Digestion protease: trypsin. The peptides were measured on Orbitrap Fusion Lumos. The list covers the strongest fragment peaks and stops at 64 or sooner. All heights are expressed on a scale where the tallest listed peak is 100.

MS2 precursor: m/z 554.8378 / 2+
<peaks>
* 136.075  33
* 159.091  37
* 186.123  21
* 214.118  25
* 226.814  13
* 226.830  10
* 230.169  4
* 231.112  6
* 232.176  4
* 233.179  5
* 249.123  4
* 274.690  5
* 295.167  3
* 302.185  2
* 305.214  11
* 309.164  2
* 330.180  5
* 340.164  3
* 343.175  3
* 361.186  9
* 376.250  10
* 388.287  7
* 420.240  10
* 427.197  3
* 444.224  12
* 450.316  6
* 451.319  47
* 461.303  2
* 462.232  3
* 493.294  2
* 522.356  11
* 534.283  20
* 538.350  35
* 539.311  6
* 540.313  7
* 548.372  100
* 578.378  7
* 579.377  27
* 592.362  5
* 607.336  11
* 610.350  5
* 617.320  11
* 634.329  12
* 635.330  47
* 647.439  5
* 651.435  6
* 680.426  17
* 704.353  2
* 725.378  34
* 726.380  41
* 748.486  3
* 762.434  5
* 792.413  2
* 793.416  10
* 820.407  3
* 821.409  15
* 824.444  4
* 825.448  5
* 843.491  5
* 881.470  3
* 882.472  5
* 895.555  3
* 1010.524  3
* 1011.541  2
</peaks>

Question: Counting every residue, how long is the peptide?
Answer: It has 7 residues.

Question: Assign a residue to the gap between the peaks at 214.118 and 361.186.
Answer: The two peaks differ by 147.068; this matches phenylalanine (F), residue mass 147.068.

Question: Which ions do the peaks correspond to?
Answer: y1 at 451.319, y2 at 548.372, y3 at 647.439, y4 at 748.486, y5 at 895.555, b2 at 214.118, b3 at 361.186, b4 at 462.232, b3-18 at 343.175, b4-18 at 444.224, a2 at 186.123, intact tag at 305.214

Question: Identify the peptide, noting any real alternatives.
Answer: NVFTVPK(tmtpro) (prob. 0.98)

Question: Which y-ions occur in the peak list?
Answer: y1, y2, y3, y4 and y5.